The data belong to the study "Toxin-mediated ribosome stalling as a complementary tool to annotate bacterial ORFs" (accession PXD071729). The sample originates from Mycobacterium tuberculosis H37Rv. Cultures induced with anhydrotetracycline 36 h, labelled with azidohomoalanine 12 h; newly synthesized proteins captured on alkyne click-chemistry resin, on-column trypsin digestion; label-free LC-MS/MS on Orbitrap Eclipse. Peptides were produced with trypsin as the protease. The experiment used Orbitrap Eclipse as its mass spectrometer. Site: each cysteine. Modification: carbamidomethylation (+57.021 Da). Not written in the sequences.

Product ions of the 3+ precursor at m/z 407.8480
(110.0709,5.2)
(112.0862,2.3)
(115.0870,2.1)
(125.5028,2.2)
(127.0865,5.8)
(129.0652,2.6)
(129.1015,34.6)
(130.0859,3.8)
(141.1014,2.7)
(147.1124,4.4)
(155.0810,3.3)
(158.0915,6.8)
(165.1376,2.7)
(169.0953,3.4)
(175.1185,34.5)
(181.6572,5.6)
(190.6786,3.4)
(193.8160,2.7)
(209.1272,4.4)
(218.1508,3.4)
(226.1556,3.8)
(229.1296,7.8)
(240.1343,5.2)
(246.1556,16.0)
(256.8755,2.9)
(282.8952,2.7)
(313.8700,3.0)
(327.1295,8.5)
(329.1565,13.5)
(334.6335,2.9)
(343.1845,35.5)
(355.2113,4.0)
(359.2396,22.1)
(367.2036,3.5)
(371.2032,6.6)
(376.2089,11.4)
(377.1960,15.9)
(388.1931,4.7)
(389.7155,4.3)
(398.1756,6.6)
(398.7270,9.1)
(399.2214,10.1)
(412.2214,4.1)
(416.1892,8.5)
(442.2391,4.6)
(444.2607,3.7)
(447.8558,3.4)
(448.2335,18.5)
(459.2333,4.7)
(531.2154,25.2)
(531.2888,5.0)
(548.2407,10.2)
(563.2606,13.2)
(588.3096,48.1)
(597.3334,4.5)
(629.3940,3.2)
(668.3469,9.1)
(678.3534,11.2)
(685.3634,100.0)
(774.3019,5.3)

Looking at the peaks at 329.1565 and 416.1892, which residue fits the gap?
A residue mass of 87.0320, that of serine (S), matches the observed gap of 87.0327.

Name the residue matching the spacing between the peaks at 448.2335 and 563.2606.
The gap amounts to 115.0271; the matching residue is aspartate (D) at residue mass 115.0269.

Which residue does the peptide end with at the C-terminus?
Residue: arginine (R).

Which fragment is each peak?
y_1 175.1185, y_2 246.1556, y_3 377.1960, y_4 448.2335, y_5 563.2606, b_3 329.1565, b_4 416.1892, b_5 531.2154, b_7 774.3019, y_1-NH3 158.0915, y_2-NH3 229.1296, b_4-H2O 398.1756, a_4 388.1931, Imm-R-NH3 112.0862

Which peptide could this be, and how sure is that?
- RGDSDQDAMAR [confident]

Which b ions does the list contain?
b3, b4, b5 and b7.

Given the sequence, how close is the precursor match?
Computed m/z 407.8474, giving +1.4 ppm error.